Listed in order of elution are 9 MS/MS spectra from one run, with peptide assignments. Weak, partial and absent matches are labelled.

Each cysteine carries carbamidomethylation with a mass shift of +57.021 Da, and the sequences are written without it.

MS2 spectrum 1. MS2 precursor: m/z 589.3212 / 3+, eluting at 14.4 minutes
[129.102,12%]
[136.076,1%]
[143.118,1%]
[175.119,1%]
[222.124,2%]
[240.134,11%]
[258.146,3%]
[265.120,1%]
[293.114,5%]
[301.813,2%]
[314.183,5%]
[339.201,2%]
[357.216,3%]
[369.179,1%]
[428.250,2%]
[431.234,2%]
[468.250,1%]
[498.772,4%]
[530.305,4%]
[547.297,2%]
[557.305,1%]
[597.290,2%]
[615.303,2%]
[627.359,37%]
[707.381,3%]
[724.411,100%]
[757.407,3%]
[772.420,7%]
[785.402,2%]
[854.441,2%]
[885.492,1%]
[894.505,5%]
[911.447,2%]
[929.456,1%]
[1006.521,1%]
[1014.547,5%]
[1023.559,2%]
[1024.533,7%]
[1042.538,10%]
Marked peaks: none made
Candidate: unassigned

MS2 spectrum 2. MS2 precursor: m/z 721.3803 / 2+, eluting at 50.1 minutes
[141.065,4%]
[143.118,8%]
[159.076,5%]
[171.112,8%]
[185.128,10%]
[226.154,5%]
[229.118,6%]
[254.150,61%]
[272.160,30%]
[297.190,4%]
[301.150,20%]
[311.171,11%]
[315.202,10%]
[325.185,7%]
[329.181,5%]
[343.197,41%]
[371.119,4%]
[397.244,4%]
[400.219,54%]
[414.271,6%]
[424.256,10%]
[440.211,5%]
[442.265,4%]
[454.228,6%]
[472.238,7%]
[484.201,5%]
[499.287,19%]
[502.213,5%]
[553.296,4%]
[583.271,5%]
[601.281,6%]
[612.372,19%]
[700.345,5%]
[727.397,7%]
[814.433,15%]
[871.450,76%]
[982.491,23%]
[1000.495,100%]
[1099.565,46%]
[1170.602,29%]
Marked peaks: none made
Candidate: unknown

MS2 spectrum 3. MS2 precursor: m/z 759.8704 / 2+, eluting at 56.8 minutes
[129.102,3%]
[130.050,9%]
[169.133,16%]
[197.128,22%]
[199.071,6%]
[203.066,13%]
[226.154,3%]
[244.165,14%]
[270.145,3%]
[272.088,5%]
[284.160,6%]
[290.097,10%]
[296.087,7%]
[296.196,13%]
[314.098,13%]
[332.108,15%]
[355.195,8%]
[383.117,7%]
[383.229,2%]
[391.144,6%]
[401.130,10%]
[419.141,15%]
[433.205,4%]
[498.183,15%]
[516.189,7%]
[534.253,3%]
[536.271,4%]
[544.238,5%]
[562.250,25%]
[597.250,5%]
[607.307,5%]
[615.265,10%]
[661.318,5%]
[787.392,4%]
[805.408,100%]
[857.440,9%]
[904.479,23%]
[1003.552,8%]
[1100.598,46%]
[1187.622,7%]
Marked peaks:
129.10	y1-18
203.07	b2
391.14	a4
401.13	b4-18
419.14	b4
498.18	b5-18
516.19	b5
1003.55	y8
1100.60	y9
Candidate: DSTDPLWVLESEK
Reliability: 0.60

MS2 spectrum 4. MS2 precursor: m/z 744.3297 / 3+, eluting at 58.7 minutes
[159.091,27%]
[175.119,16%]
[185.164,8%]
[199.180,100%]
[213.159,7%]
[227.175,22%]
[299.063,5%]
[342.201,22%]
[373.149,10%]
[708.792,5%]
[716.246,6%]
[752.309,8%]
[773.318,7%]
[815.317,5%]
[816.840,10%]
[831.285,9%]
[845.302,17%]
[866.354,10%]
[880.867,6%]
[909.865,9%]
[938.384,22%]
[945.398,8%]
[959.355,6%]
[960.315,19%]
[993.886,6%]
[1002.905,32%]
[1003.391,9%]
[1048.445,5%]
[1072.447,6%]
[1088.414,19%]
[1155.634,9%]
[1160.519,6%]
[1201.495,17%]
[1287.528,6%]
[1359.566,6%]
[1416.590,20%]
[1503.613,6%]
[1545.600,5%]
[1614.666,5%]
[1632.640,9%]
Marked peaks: none made
Candidate: unassigned

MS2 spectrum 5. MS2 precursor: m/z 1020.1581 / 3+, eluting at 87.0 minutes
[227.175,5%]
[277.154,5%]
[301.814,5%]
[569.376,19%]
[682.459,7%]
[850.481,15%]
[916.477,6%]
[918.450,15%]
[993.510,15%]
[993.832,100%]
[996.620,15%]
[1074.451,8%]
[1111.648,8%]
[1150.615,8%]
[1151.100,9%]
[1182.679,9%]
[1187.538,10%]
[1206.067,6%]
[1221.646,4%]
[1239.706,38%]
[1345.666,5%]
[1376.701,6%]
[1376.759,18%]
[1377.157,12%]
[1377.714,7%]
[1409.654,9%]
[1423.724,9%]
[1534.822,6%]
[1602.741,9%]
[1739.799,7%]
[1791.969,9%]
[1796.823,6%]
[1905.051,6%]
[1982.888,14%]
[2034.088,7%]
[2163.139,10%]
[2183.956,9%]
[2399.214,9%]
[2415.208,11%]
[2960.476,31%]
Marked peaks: none made
Candidate: not identified

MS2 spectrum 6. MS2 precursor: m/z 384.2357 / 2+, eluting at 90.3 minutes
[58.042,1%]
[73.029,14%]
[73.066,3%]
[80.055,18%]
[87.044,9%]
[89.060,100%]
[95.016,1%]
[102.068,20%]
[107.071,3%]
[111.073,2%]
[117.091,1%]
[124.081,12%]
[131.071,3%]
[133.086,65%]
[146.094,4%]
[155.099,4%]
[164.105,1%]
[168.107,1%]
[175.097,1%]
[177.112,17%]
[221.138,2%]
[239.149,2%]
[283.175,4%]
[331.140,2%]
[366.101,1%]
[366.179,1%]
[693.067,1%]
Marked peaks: none made
Candidate: no reliable match

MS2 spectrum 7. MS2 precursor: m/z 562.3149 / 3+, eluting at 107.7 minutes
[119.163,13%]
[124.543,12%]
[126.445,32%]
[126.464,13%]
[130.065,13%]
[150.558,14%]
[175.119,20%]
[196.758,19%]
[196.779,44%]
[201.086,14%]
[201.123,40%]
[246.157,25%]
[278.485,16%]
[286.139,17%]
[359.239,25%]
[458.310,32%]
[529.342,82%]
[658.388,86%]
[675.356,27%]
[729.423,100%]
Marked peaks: none made
Candidate: not identified

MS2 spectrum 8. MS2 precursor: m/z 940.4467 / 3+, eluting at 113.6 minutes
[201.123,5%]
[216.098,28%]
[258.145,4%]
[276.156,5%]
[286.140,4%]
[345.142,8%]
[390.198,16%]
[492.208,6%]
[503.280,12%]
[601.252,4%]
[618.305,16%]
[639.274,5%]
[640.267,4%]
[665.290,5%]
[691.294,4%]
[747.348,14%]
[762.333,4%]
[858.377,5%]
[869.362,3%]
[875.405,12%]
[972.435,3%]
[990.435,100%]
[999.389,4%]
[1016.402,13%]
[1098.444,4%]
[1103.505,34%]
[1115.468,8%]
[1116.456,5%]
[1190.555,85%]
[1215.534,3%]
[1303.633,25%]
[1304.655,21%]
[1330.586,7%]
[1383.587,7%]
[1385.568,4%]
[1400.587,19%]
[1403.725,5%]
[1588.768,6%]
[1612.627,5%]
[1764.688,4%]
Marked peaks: none made
Candidate: no peptide assigned

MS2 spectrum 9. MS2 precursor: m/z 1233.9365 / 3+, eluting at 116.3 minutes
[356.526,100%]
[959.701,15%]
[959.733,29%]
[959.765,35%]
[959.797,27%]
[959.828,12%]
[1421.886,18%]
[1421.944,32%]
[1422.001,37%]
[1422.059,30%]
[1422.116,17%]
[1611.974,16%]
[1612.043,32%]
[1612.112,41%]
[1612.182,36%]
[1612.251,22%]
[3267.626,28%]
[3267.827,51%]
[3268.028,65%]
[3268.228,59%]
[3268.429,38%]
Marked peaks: none made
Candidate: unassigned

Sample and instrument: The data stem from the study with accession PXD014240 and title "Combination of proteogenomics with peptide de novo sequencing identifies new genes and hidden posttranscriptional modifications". Source species: Sordaria macrospora. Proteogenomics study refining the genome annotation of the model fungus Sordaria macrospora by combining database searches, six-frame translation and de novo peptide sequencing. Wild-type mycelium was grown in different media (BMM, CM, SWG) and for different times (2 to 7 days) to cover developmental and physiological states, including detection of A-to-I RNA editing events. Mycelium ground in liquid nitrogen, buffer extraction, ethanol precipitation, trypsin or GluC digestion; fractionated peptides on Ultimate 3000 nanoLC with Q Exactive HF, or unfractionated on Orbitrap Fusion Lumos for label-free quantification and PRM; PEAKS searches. Proteins were digested with trypsin.